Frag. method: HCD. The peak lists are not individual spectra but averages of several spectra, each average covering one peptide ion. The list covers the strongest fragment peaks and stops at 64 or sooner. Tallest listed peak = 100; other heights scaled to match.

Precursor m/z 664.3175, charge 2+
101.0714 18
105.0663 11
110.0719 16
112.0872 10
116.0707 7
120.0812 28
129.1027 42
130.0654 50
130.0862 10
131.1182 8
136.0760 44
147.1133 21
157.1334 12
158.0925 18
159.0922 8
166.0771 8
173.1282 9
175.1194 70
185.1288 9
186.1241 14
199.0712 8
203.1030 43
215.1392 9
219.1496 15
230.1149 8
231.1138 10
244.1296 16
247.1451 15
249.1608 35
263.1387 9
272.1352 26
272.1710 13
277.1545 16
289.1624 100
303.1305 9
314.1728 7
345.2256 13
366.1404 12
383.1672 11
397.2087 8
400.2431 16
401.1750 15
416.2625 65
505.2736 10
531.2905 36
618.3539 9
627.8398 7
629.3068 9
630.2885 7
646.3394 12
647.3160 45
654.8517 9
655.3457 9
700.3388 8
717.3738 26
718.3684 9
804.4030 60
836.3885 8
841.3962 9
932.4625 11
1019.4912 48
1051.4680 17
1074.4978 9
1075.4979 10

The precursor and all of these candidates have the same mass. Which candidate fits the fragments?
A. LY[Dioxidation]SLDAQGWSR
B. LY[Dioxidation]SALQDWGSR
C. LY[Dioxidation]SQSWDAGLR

C
b and y ions with a match: 3 for A, 3 for B and 8 for C.

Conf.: 99%
Explained peaks: y1 = 175.1194 | y3 = 345.2256 | y4 = 416.2625 | y5 = 531.2905 | y6 = 717.3738 | y7 = 804.4030 | y8 = 932.4625 | y9 = 1019.4912 | y1-NH3 = 158.0925 | y6-NH3 = 700.3388 | int SQS = 303.1305 | Q immonium = 101.0714 | R-NH3 immonium = 112.0872 | Y immonium = 136.0760 | W immonium = 159.0922 | y6 M+1 = 718.3684